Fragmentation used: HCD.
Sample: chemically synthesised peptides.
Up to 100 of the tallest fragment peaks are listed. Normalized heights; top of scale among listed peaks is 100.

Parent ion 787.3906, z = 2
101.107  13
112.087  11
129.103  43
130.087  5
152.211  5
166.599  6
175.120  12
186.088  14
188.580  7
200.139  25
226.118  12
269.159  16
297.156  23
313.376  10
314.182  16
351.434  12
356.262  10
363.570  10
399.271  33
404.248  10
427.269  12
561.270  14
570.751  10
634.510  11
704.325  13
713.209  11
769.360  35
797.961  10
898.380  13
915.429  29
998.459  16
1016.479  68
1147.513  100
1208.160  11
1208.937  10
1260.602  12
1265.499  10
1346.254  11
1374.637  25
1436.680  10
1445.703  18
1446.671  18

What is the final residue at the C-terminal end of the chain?
Residue: arginine (R).

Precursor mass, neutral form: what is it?
The calculation (m/z − 1.00728) × 2 returns 1572.767 Da.

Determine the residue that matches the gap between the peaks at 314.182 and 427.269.
Gap 113.087: leucine or isoleucine (L/I), residue mass 113.084.

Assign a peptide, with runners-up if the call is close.
1) KANIMTEPQNSQGR	firm, 99%

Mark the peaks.
175.120: y1
561.270: y5
915.429: y8
1016.479: y9
1147.513: y10
1260.602: y11
1374.637: y12
1445.703: y13
200.139: b2
314.182: b3
427.269: b4
769.360: y7-17
998.459: y9-18
297.156: b3-17
101.107: a1
399.271: a4
186.088: internal AN
226.118: internal PQ
112.087: immonium R-17

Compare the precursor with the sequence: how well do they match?
The error is -0.8 ppm, given a calculated m/z of 787.3912.